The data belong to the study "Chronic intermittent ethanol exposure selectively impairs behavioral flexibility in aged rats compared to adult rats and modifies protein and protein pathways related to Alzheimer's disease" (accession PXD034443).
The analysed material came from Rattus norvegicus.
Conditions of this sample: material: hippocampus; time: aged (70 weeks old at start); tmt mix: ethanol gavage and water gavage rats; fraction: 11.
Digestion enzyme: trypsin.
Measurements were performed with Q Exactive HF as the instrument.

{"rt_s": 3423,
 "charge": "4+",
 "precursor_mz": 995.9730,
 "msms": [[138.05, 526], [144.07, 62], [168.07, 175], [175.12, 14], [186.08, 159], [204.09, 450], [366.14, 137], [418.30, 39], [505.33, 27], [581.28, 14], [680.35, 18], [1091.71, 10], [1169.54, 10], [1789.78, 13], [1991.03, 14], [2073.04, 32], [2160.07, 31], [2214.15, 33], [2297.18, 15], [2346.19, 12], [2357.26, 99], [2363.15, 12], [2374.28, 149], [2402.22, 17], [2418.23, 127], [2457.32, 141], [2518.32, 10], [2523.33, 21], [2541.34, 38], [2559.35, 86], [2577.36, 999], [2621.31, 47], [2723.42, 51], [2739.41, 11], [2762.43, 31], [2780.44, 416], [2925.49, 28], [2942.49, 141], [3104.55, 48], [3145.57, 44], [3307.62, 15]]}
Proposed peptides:
1. [TMTpro]-ISPGK[TMTpro]N[Glycan:HexNAc4Hex4Fuc1]ATGMEVGWYR (good)
Modified residues: a TMTpro tag on the N-terminus, a TMTpro tag on K5 and an N-glycan of composition HexNAc4Hex4Fuc1 on N6
Molecular formula: C156[13C]14H272N28[15N]4O73S
Calculated mass: 3979.8627 Da
Error: +0.0 ppm
Protein match: Myelin-oligodendrocyte glycoprotein (Mog, Q63345)
Location: 53-68
Taxon: Rattus norvegicus
Neutral mass: 3979.863 Da
Peak assignments:
m/z 175.12: y1
m/z 581.28: y4
m/z 680.35: y5
m/z 1169.54: y10
m/z 418.30: b1
m/z 505.33: b2
m/z 1091.71: b5
m/z 138.05: HexNAc fragment
m/z 144.07: HexNAc fragment
m/z 168.07: HexNAc-2H2O
m/z 186.08: HexNAc-H2O
m/z 204.09: HexNAc
m/z 366.14: HexHexNAc
m/z 2374.28: Y0
m/z 2577.36: Y1
m/z 2723.42: Y1+Fuc
m/z 2780.44: Y2
m/z 2942.49: Y3
m/z 3104.55: Y4